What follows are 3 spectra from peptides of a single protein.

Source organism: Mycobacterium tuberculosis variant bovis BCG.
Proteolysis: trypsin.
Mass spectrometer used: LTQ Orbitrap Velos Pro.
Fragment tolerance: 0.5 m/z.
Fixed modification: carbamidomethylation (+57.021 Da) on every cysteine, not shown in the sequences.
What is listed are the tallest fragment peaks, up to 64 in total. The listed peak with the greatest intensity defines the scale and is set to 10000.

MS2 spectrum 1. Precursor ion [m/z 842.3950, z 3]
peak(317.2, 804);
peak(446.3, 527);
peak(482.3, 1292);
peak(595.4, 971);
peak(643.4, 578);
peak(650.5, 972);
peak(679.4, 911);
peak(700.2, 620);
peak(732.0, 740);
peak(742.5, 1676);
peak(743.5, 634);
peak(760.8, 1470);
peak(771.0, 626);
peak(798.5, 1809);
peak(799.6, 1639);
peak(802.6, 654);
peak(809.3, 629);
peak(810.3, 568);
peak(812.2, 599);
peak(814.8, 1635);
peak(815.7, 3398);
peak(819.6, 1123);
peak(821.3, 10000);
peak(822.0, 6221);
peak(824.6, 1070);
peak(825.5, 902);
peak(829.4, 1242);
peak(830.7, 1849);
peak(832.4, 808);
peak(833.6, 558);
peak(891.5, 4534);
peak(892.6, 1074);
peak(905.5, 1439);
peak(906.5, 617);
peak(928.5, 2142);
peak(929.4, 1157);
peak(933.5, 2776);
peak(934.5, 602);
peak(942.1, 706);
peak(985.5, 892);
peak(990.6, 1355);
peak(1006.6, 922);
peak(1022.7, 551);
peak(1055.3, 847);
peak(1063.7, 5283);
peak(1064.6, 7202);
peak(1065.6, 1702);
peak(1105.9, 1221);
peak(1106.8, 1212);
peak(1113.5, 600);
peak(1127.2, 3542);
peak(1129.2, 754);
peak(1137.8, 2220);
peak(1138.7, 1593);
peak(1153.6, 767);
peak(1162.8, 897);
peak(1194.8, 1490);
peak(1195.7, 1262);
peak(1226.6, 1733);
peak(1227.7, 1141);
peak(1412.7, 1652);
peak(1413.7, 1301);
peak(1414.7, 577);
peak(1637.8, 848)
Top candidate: HNM[Oxidation]PFGEVGKGEYGTYFIGYSR
Reliability: 0.99
Ion assignments:
482.3,y4
595.4,y5
742.5,y6
905.5,y7
1006.6,y8
1063.7,y9
1226.6,y10
1412.7,y12
771.0,y13 2+
942.1,y17 2+
1137.8,y20 2+
1194.8,y21 2+
643.4,b5
829.4,b7
928.5,b8
985.5,b9
1113.5,b10
650.5,b12 2+
732.0,b13 2+
760.8,b14 2+
1022.7,b18 2+
1055.3,y19-H2O 2+
1153.6,b11-NH3
743.5,y6 isotope
906.5,y7 isotope
929.4,b8 isotope
1227.7,y10 isotope
1413.7,y12 isotope

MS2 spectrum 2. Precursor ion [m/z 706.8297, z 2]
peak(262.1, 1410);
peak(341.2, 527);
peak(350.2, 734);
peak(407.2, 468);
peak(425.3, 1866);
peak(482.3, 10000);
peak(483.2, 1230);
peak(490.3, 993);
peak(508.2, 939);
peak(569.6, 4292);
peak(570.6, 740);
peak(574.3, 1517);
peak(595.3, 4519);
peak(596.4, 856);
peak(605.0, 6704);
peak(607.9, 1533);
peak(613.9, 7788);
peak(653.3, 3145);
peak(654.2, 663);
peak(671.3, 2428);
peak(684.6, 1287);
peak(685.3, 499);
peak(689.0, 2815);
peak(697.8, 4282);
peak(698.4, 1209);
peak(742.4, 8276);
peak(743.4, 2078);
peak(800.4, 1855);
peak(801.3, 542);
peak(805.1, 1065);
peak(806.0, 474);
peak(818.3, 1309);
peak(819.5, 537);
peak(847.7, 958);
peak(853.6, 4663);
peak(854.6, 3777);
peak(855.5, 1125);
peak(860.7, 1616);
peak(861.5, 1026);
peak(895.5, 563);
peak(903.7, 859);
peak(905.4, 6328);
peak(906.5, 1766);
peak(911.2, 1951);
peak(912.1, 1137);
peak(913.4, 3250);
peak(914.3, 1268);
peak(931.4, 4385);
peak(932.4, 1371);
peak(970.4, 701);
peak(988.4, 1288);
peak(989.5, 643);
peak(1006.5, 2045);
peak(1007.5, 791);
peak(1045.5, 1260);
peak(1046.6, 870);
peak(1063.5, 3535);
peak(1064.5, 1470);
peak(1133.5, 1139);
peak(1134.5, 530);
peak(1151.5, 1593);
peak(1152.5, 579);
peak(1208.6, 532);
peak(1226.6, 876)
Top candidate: GEYGTYFIGYSR
Reliability: 0.99
Ion assignments:
262.1,y2
425.3,y3
482.3,y4
595.3,y5
742.4,y6
905.4,y7
1006.5,y8
1063.5,y9
1226.6,y10
613.9,y10 2+
350.2,b3
508.2,b5
671.3,b6
818.3,b7
931.4,b8
988.4,b9
1151.5,b10
1045.5,y9-H2O
1208.6,y10-H2O
490.3,b5-H2O
653.3,b6-H2O
800.4,b7-H2O
913.4,b8-H2O
970.4,b9-H2O
1133.5,b10-H2O
697.8,p-H2O 2+
483.2,y4 isotope
596.4,y5 isotope
654.2,b6-H2O isotope
743.4,y6 isotope
819.5,b7 isotope
906.5,y7 isotope
914.3,b8-H2O isotope
932.4,b8 isotope
1007.5,y8 isotope
1046.6,y9-H2O isotope
1064.5,y9 isotope
1134.5,b10-H2O isotope
1152.5,b10 isotope

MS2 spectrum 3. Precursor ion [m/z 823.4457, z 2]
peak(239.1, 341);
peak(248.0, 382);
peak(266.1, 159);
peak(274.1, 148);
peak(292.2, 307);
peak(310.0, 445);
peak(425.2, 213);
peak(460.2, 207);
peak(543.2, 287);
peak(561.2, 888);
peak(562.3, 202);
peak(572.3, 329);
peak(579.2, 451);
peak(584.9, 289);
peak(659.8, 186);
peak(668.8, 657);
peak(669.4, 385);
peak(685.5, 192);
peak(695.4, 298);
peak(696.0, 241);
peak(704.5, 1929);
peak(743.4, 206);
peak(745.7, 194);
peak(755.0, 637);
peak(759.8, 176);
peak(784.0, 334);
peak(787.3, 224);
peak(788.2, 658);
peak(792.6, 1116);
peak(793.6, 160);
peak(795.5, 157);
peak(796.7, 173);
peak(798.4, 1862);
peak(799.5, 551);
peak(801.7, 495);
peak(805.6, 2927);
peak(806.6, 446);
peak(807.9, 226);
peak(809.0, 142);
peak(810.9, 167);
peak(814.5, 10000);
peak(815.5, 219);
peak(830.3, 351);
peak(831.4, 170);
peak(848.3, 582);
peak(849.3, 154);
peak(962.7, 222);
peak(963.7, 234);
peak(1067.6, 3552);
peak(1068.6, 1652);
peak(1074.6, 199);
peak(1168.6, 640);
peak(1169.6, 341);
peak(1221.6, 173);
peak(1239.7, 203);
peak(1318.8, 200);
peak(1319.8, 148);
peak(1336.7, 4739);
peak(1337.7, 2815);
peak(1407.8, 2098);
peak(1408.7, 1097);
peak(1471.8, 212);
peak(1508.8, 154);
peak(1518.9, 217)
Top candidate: HTAPATPGDLLFHIR
Reliability: 0.99
Ion assignments:
425.2,y3
572.3,y4
685.5,y5
798.4,y6
1067.6,y9
1168.6,y10
584.9,y10 2+
1239.7,y11
1336.7,y12
668.8,y12 2+
1407.8,y13
704.5,y13 2+
755.0,y14 2+
239.1,b2
310.0,b3
579.2,b6
848.3,b9
1074.6,b11
1471.8,b14
1318.8,y12-H2O
695.4,y13-H2O 2+
292.2,b3-H2O
460.2,b5-H2O
561.2,b6-H2O
830.3,b9-H2O
814.5,p-H2O 2+
799.5,y6 isotope
831.4,b9-H2O isotope
849.3,b9 isotope
1068.6,y9 isotope
1169.6,y10 isotope
1337.7,y12 isotope
1408.7,y13 isotope

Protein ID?
Dye-decolorizing peroxidase (dyp, I6Y4U9).

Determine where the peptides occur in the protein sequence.
HTAPATPGDLLFHIR (91-105), HNMPFGEVGKGEYGTYFIGYSR (241-262), GEYGTYFIGYSR (251-262).

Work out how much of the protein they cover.
covered=37; length=335 residues; coverage=11%